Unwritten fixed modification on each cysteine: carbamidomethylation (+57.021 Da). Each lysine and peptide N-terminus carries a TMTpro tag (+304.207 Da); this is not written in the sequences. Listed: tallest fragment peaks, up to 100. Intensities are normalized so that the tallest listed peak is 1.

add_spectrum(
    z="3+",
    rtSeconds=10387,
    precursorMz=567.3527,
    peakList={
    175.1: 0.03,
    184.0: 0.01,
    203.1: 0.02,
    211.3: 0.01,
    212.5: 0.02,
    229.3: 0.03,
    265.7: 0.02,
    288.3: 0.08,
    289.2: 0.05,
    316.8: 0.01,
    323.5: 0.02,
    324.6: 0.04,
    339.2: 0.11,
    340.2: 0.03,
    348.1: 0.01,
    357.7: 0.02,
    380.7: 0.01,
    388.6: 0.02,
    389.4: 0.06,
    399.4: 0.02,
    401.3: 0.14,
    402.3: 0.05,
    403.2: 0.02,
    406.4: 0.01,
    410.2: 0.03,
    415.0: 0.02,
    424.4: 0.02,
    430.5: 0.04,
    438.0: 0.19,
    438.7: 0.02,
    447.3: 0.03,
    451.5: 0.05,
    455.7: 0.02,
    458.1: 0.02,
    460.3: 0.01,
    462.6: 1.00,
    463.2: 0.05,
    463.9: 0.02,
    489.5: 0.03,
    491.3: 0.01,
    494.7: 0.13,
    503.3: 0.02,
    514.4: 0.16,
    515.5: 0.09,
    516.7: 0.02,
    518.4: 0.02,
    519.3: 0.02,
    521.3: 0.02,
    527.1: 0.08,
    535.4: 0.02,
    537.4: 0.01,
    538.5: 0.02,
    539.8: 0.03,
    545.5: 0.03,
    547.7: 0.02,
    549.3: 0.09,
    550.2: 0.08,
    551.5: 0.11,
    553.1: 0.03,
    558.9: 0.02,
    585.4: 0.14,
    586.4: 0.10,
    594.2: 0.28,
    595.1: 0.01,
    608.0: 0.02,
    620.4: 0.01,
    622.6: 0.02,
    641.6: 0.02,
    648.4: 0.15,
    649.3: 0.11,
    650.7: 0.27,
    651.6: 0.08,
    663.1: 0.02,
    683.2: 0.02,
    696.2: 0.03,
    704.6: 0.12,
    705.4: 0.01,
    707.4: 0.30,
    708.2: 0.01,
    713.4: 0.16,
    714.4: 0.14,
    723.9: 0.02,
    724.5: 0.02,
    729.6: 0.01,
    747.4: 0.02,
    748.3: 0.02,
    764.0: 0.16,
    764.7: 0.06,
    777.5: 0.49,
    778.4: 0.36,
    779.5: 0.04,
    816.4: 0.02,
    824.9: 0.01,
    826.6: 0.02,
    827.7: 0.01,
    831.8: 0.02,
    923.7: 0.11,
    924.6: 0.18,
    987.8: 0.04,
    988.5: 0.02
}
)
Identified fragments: 175.1 -> y1 +R, 288.3 -> y2 +I, 401.3 -> y3 +L, 514.4 -> y4 +I, 585.4 -> y5 +A, 713.4 -> y6 +Q, 923.7 -> y8 +PL, 462.6 -> y8(2+), 527.1 -> y9(2+) +E, 549.3 -> b2 +LM, 648.4 -> b3 +V, 777.5 -> b4 +E, 438.0 -> b5(2+) +P, 494.7 -> b6(2+) +L, 594.2 -> b8(2+) +QA, 650.7 -> b9(2+) +I, 707.4 -> b10(2+) +L, 402.3 -> y3 M+1
Candidates:
1. LMVEPLQAILIR (near certain, 99%)
Modifications: only the fixed ones | Formula: C72[13C]7H139N17[15N]2O19S | Share of listed intensity explained: 54% | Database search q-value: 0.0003 | From protein: Cullin-2 (CUL2, Q13617) | Residues: 150-161 | Protein's organism: Homo sapiens | Observed mass: 1699.036 Da | Residues the ladder does not order: L1-M2

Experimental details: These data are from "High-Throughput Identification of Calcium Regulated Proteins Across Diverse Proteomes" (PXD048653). The origin of the sample is Homo sapiens. Conditions of this sample: strain: HEK293T; material: cell lysate, soluble fraction after heating; treatment: thermal gradient 42-62 °C (PISA); fraction: 3. Protease: trypsin. How were the spectra acquired? On Orbitrap Eclipse, using CID. Low-resolution MS/MS; allow 0.5 m/z on fragment masses.